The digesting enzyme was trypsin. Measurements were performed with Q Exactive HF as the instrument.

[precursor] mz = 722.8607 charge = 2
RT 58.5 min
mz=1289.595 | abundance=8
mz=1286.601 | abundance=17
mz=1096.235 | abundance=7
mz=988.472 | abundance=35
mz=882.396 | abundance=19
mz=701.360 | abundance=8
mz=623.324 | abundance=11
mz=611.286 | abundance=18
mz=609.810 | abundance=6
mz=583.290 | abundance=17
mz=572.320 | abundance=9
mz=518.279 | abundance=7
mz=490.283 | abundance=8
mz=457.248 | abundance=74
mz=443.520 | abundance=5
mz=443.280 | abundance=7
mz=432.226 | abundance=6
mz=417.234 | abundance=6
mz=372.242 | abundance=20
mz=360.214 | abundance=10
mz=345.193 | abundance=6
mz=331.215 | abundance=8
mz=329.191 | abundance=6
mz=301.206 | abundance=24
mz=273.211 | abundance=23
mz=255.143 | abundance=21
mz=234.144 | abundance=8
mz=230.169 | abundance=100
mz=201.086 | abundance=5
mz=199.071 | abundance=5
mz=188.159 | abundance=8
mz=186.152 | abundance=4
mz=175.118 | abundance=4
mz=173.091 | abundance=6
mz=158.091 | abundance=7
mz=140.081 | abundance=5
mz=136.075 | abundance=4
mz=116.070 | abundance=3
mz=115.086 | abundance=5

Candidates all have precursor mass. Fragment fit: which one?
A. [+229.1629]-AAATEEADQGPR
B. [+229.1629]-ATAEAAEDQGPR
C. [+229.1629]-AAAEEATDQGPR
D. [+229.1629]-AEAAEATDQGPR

Candidate C. The matched b and y ions number 7 for A, 5 for B, 9 for C and 7 for D.

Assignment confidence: almost certain
Peak identities: y1 +R at 175.118; y3 +GP at 329.191; y4 +Q at 457.248; b1 +[+229.1629]-A at 301.206; b2 +A at 372.242; b3 +A at 443.280; b4 +E at 572.320; b5 +E at 701.360; b8 +ATD at 988.472; y1-NH3 at 158.091; y2-NH3 at 255.143; a1 at 273.211; internal AT at 173.091; internal AE at 201.086; cleaved tag at 230.169